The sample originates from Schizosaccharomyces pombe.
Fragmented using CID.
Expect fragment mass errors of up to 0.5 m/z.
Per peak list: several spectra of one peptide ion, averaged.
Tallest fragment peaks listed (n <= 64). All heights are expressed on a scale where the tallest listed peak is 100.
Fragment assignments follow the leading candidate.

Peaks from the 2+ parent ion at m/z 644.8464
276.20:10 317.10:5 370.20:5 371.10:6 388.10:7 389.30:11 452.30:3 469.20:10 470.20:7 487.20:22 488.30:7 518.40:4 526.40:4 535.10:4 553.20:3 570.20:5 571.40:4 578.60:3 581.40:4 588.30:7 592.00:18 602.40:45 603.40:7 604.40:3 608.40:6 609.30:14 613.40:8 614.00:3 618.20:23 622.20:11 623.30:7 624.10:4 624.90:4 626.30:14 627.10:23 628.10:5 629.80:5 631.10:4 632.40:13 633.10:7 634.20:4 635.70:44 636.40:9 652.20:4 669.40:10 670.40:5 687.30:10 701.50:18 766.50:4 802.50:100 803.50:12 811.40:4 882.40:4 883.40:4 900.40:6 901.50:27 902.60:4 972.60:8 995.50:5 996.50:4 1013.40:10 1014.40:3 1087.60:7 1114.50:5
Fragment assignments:
y_2 +TR	276.20
y_3 +I	389.30
y_4 +V	488.30
y_5 +N	602.40
y_6 +V	701.50
y_7 +T	802.50
y_8 +V	901.50
y_9 +A	972.60
y_10 +D	1087.60
b_3 +SND	317.10
b_4 +A	388.10
b_5 +V	487.20
b_6 +T	588.30
b_7 +V	687.30
b_9 +NV	900.40
b_10 +I	1013.40
b_11 +T	1114.50
b_4-H2O	370.20
b_4-NH3	371.10
b_5-H2O	469.20
b_6-H2O	570.20
b_7-H2O	669.40
b_9-H2O	882.40
b_9-NH3	883.40
b_10-H2O	995.50
precursor-H2O^2+	635.70
y_5 isotope	603.40
y_7 isotope	803.50
y_8 isotope	902.60
b_10 isotope	1014.40
Plausible peptides:
1) SNDAVTVNVITR - very high, 99%
Formula: C53H93N17O20
Share of listed intensity explained: 64%
Bonds covered: 10 of 11
Order taken from the database: S1-N2